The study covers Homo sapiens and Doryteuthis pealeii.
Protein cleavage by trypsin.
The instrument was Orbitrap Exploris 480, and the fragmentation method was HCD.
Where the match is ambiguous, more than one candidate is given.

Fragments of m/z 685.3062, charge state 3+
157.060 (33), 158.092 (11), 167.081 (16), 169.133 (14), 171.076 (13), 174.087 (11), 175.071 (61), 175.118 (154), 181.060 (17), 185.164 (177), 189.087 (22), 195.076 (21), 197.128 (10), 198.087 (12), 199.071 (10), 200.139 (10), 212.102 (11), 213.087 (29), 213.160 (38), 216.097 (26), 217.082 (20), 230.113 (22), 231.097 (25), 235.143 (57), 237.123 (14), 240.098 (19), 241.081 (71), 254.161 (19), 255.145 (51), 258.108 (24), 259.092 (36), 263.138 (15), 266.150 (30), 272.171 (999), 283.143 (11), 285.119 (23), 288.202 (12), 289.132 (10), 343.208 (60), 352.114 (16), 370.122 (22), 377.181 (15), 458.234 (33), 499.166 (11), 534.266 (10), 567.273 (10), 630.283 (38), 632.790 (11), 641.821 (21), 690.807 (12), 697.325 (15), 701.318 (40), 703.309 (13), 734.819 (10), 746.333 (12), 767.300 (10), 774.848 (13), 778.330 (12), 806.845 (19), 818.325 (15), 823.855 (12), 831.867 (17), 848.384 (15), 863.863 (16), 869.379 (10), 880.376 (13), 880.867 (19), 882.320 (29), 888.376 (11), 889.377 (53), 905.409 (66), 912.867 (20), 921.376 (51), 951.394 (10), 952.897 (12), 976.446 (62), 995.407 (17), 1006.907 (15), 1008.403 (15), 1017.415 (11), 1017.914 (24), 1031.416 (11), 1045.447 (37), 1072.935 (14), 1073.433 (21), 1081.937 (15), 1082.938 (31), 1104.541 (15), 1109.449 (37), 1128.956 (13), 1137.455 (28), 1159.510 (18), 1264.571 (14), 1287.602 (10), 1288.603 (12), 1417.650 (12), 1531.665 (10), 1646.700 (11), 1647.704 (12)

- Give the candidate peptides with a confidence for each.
  * VIDNGSGM[+15.9949]C[+57.0215]KAGFAGDDAPR (prob. 0.99)

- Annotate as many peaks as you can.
  m/z 158.09: y1-17
m/z 175.12: y1
m/z 185.16: a2
m/z 200.14: int KA
m/z 213.16: b2
m/z 254.16: y2-18
m/z 255.15: y2-17
m/z 272.17: y2
m/z 289.13: int C[+57.0215]K
m/z 343.21: y3
m/z 458.23: y4
m/z 630.28: y6
m/z 632.79: y12^2
m/z 701.32: y7
m/z 734.82: y14^2
m/z 746.33: y15-64^2
m/z 774.85: y16-64^2
m/z 778.33: y15^2
m/z 806.85: y16^2
m/z 831.87: y17-64^2
m/z 848.38: y8
m/z 863.86: y17^2
m/z 888.38: y9-17
m/z 889.38: y18-64^2
m/z 905.41: y9
m/z 912.87: y18-17^2
m/z 921.38: y18^2
m/z 976.45: y10
m/z 1104.54: y11
m/z 1264.57: y12
m/z 1417.65: b15-64
m/z 1647.70: b17-64

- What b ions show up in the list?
  b2.

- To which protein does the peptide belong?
  Actin, cytoplasmic 2 (ACTG1, P63261, Homo sapiens), residues 9 to 28; it is shared, with other genes numbering 5.

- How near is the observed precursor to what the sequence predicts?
  The error is -1.2 ppm relative to the theoretical m/z of 685.3071.

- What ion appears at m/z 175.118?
  Identity of m/z 175.118: y1 - the last residue (R), charge 1+.